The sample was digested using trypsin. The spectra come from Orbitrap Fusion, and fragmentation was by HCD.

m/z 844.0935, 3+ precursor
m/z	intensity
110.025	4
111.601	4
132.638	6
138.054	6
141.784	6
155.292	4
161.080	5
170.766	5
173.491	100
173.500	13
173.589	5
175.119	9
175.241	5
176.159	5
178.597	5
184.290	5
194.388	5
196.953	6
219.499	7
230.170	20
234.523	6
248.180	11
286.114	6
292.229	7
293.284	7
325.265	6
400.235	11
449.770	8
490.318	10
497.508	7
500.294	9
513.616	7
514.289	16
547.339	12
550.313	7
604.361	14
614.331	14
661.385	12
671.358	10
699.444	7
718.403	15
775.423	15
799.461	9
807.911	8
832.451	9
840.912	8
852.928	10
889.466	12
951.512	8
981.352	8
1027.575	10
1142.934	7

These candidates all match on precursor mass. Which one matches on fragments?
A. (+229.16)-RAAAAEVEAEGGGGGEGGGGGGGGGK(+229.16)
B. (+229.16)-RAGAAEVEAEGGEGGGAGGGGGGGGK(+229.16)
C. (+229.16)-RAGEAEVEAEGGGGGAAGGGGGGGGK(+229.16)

(A)

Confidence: firm
Ions assigned: intact tag at 230.170 | b6++ at 400.235 | b7++ at 449.770 | y3 at 490.318 | b8++ at 514.289 | y4 at 547.339 | y5 at 604.361 | b10++ at 614.331 | y6 at 661.385 | b12++ at 671.358 | y7 at 718.403 | y8 at 775.423 | b6 at 799.461 | y9 at 832.451 | b17-H2O++ at 840.912 | y10 at 889.466 | b8 at 1027.575